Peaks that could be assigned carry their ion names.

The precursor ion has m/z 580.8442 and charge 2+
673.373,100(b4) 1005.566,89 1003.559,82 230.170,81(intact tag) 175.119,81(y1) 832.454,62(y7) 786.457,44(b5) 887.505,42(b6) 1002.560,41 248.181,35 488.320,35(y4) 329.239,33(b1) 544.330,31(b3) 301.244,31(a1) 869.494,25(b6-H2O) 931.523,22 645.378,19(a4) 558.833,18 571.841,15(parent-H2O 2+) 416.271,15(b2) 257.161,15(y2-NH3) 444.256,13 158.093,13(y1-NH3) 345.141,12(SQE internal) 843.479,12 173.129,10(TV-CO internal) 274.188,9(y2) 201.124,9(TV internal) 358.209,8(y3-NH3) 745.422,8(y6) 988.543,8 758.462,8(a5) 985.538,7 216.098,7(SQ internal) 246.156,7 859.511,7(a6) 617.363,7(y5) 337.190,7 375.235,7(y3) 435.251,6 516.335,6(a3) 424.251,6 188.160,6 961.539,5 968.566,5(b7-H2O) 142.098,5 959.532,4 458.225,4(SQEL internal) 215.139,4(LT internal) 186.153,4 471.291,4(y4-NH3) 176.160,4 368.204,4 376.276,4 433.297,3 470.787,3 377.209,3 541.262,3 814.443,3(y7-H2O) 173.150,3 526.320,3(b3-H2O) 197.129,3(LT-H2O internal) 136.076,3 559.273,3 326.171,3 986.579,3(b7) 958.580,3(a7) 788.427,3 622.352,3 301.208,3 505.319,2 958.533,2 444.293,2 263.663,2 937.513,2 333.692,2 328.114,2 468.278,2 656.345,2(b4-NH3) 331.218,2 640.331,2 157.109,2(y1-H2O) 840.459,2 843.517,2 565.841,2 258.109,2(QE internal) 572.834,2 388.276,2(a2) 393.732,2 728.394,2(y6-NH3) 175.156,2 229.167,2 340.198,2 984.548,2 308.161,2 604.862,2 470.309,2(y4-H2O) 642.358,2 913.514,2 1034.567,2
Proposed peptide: (+229.16)-VSQELTVR
Confidence: 0.99
PTMs: a TMT 6/10/11-plex tag on the N-terminus
Molecular formula: C47[13C]4H90N13[15N]O16
Cleavages seen: 7 of 7

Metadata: The sample was taken from Drosophila melanogaster. The sample: run type: fraction series; strain: w1118; material: thorax (skeletal muscle), male; mixed conditions: age 1 week and 8 weeks; fraction: 14. Protease used: trypsin. Measured on Orbitrap Fusion (HCD).